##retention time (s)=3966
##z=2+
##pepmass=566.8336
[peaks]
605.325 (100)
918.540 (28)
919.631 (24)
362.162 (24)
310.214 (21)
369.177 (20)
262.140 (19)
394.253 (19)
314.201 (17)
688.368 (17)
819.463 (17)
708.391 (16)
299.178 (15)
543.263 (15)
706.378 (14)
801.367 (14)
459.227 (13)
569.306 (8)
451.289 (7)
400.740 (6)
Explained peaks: 262.140: y2 +DK; 605.325: y5 +PVF; 706.378: y6 +T; 819.463: y7 +L; 918.540: y8 +V; 314.201: b3 +TLV; 688.368: y6-H2O; 459.227: int. PVFD
Sequence: TLVLTPVFDK
Confidence: 99%
Explained intensity: 54% | Cleavages seen: 5 of 9 | Measured neutral mass: 1131.653 Da | Residues the ladder does not order: T1-L2, P6-F8, D9-K10

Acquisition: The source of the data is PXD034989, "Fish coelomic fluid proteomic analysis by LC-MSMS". Protein digestion was performed with trypsin. Tandem mass spectra were obtained on timsTOF Pro.